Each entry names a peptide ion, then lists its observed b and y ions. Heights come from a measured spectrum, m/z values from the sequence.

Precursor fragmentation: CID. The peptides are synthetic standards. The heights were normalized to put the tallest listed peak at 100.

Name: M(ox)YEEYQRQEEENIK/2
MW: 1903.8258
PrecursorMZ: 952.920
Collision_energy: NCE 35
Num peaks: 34
311.106 10 b2
374.240 17 y3
440.149 15 b3
503.282 33 y4
508.711 1 b7 2+
523.267 1 y8 2+
569.191 14 b4
587.297 2 y9 2+
632.325 37 y5
637.261 9 b9 2+
668.828 19 y10 2+
701.783 25 b10 2+
732.255 10 b5
733.350 62 y11 2+
761.368 16 y6
766.304 26 b11 2+
797.871 12 y12 2+
823.325 81 b12 2+
860.313 9 b6
879.402 11 y13 2+
879.867 100 b13 2+
889.426 25 y7
1016.414 27 b7
1045.527 20 y8
1144.473 20 b8
1173.586 9 y9
1273.515 55 b9
1336.649 19 y10
1402.558 59 b10
1465.692 7 y11
1531.601 38 b11
1594.734 3 y12
1645.643 21 b12
1758.728 20 b13

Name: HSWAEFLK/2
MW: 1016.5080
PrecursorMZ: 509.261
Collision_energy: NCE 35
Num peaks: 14
147.113 4 y1
225.098 34 b2
260.197 8 y2
379.666 2 b6 2+
407.265 30 y3
411.178 7 b3
482.215 2 b4
536.308 3 y4
607.345 20 y5
611.257 25 b5
758.326 22 b6
793.424 100 y6
871.410 35 b7
880.456 93 y7

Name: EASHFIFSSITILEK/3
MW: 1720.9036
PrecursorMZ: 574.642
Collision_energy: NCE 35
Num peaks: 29
276.155 4 y2
302.189 3 y5 2+
343.169 3 b6 2+
358.731 7 y6 2+
389.239 11 y3
402.247 6 y7 2+
416.703 7 b7 2+
445.763 26 y8 2+
460.219 6 b8 2+
502.324 21 y4
503.735 14 b9 2+
519.297 19 y9 2+
560.277 14 b10 2+
603.371 100 y5
610.801 7 b11 2+
649.374 14 y11 2+
667.343 31 b12 2+
685.330 7 b6
716.455 31 y6
717.903 10 y12 2+
723.885 6 b13 2+
761.419 3 y13 2+
788.406 7 b14 2+
803.487 24 y7
832.399 7 b7
890.519 21 y8
919.431 3 b8
1006.463 4 b9
1037.588 6 y9

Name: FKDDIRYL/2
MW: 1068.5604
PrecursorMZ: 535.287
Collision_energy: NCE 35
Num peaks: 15
276.171 22 b2
295.165 1 y2
388.208 2 b6 2+
391.198 8 b3
451.266 8 y3
461.753 34 y7 2+
469.740 40 b7 2+
506.225 18 b4
564.350 33 y4
619.309 3 b5
679.377 17 y5
775.410 2 b6
794.404 100 y6
922.499 2 y7
938.473 3 b7

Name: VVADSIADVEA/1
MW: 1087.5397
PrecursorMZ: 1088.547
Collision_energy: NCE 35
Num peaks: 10
385.208 2 b4
585.324 12 b6
617.314 2 y6
656.361 7 b7
704.346 2 y7
771.388 37 b8
819.373 1 y8
870.457 100 b9
890.410 4 y9
999.499 68 b10

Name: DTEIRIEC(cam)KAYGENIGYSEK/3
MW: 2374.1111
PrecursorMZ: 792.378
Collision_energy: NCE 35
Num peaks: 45
276.155 2 y2
346.124 4 b3
348.682 1 y6 2+
363.187 16 y3
364.701 3 b6 2+
429.222 2 b7 2+
498.735 2 y9 2+
509.237 2 b8 2+
526.251 9 y4
573.285 5 b9 2+
580.267 3 y10 2+
583.272 33 y5
608.803 67 b10 2+
615.310 19 b5
615.786 5 y11 2+
679.833 11 y12 2+
690.335 35 b11 2+
696.356 17 y6
718.846 7 b12 2+
728.394 39 b6
759.848 65 y13 2+
783.367 43 b13 2+
810.399 31 y7
824.370 5 y14 2+
840.388 14 b14 2+
857.436 62 b7
880.912 4 y15 2+
896.930 13 b15 2+
939.442 16 y8
958.962 11 y16 2+
996.463 100 y9
1006.973 7 b17 2+
1015.504 13 y17 2+
1017.467 35 b8
1050.489 4 b18 2+
1080.026 14 y18 2+
1115.010 20 b19 2+
1130.549 3 y19 2+
1145.562 29 b9
1159.527 77 y10
1216.599 4 b10
1230.564 37 y11
1358.659 3 y12
1379.662 1 b11
1436.684 1 b12

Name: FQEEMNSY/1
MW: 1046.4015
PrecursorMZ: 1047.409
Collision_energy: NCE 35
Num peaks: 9
383.156 2 y3
405.177 9 b3
514.197 6 y4
534.219 33 b4
643.239 13 y5
665.260 64 b5
772.282 29 y6
779.303 54 b6
866.335 100 b7

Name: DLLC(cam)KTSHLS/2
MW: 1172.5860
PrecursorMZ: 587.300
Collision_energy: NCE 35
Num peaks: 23
219.134 5 y2
229.118 23 b2
315.668 2 b5 2+
336.687 1 y6 2+
342.202 13 b3
356.193 5 y3
409.707 1 b7 2+
416.703 7 y7 2+
443.225 5 y4
473.245 37 y8 2+
478.237 60 b8 2+
502.233 10 b4
529.787 25 y9 2+
534.779 100 b9 2+
544.273 18 y5
630.328 3 b5
672.367 19 y6
731.376 5 b6
818.408 24 b7
832.398 38 y7
945.482 17 y8
955.467 22 b8
1068.551 2 b9